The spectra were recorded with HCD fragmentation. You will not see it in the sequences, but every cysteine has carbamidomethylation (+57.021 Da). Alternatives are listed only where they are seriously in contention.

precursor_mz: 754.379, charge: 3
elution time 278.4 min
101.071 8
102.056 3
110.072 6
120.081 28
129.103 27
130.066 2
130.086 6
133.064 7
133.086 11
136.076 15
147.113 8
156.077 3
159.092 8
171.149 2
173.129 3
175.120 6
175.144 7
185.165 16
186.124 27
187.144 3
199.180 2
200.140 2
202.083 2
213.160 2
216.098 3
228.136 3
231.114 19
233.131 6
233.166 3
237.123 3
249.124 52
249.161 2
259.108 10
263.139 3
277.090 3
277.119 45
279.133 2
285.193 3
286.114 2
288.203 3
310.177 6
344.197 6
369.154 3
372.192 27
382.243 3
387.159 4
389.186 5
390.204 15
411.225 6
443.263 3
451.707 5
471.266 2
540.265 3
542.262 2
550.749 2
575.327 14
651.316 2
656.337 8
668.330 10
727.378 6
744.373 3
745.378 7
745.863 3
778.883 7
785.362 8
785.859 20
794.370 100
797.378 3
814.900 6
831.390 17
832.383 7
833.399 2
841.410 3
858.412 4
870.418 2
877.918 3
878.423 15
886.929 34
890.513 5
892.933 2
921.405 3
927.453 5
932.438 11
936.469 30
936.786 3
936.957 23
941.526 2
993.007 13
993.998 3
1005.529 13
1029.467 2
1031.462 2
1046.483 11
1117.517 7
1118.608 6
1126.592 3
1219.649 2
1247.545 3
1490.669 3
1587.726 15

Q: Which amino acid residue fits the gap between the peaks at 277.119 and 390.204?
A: The gap amounts to 113.085; the matching residue is leucine or isoleucine (L/I) at residue mass 113.084.

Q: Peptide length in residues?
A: 19 amino acid residues.

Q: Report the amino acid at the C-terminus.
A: Lysine [K].

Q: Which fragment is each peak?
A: 794.370 -> y13++ | 249.124 -> a2 | 277.119 -> b2 | 886.929 -> y15++ | 936.469 -> y16++ | 120.081 -> immonium F | 129.103 -> y1-H2O | 372.192 -> b3-H2O | 186.124 -> internal GK | 785.859 -> y13-NH3++ | 831.390 -> y6 | 185.165 -> internal LV-CO | 390.204 -> b3 | 136.076 -> immonium Y | 878.423 -> y15-NH3++ | 1587.726 -> y13 | 993.007 -> y17++ | 932.438 -> y7 | 1046.483 -> y8 | 668.330 -> y5 | 259.108 -> b2-H2O | 101.071 -> immonium Q | 656.337 -> b12-H2O++ | 147.113 -> y1 | 785.362 -> y13-H2O++ | 1117.517 -> y9 | 411.225 -> y3 | 130.086 -> y1-NH3 | 310.177 -> y2 | 927.453 -> y16-H2O++ | 858.412 -> y14++ | 540.265 -> y4 | 285.193 -> internal VGK | 216.098 -> internal NT | 877.918 -> y15-H2O++ | 102.056 -> a1 | 1126.592 -> b10-H2O | 382.243 -> internal VGKP | 542.262 -> internal PPFEA | 213.160 -> internal LV | 471.266 -> b4-H2O | 550.749 -> y9-NH3++

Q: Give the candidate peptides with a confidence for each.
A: EFLVGKPPFEANTYQETYK
Confidence in the match: 0.99